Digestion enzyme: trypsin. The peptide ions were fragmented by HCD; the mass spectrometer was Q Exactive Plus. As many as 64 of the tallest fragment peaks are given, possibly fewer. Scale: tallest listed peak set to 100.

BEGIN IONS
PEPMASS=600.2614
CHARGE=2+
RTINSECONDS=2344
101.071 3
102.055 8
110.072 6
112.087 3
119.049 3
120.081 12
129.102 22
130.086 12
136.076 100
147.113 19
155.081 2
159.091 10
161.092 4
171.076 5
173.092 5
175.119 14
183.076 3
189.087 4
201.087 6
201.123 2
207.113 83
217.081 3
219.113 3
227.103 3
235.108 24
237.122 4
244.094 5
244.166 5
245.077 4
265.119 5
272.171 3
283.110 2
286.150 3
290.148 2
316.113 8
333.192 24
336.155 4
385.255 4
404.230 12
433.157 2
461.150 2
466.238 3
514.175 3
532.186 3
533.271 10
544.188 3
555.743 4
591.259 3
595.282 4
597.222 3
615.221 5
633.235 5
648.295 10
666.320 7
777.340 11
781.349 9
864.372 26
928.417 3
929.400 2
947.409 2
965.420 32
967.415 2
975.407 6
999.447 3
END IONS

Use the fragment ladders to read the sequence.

The precursor m/z of 600.2614 at charge 2+ translates to a neutral mass of 1198.508 Da.

y ladder (C-terminus first), start = water + proton (19.018):
y1 147.113: +128.095 = K
y2 333.192: +186.079 = W
y3 404.230: +71.038 = A
y4 533.271: +129.041 = E
y5 648.295: +115.024 = D
y6 777.340: +129.045 = E
y7 864.372: +87.032 = S
y8 965.420: +101.048 = T
Spacing between the final y ion and MH+: 234.10 = a mass that would fit A + Y, or F + S, or H + P

Reading the b ions from the N-terminus, with a proton (1.007) as the start:
b2 235.108: +234.101 = a mass that would fit A + Y, or F + S, or H + P
b3 336.155: +101.047 = T

The steps fix [234.101 Da]TSEDEAWK, where a mass stands for residues that they leave open.

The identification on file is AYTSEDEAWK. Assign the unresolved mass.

AY weighs 234.100, for the gap of 234.101.
The peptide's calculated mass is 1198.514 Da.

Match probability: 0.90
Fragment ions: 102.055 Imm-E, 129.102 y1-H2O, 130.086 y1-NH3, 136.076 Imm-Y, 147.113 y1, 159.091 Imm-W, 161.092 int TS-CO, 171.076 int TS-H2O, 173.092 int EA-CO, 183.076 int EA-H2O, 189.087 int TS, 201.087 int EA, 207.113 a2, 217.081 int SE, 235.108 b2, 237.122 int YT-CO, 245.077 int ED, 265.119 int YT, 316.113 int DEA, 333.192 y2, 336.155 b3, 404.230 y3, 433.157 int TSED, 461.150 int SEDE, 533.271 y4, 555.743 y9-H2O^2, 591.259 parent-H2O^2, 648.295 y5, 777.340 y6, 864.372 y7, 947.409 y8-H2O, 965.420 y8